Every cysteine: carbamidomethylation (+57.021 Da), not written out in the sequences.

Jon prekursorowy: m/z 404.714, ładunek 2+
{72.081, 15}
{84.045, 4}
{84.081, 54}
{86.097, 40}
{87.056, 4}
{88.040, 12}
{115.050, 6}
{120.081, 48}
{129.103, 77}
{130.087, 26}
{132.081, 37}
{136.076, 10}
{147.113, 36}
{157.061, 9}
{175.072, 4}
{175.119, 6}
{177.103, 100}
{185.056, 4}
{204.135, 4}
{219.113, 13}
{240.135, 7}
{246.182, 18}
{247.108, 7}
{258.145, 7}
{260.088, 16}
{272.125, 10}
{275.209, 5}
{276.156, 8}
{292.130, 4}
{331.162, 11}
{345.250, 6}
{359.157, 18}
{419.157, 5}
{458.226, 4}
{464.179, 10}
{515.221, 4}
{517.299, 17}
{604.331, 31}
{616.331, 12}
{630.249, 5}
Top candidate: KN[Deamidated]N[Deamidated]FGVK
Reliability: 99%
Lower-ranked matches: none found
Modifications: deamidation on N2 and deamidation on N3 | Molecular formula: C36H57N9O12 | Intensity explained: 42% | Bond coverage: 3 of 6 | Neutral mass: 807.413 Da | Order taken from the database: K1-N3, F4-G5
Matched peaks:
- y1, 147.11
- y2, 246.18
- b3, 359.16
- y1-H2O, 129.10
- y1-NH3, 130.09
- a3, 331.16
- imm V, 72.08
- imm K-NH3, 84.08
- imm F, 120.08

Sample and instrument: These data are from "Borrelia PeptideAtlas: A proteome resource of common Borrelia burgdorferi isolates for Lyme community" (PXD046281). Taxon: Borreliella burgdorferi. Sample conditions: run type: fraction series; strain: B31-5A4; extract: total proteome, high pH reversed-phase fractionation; fraction: fraction 8.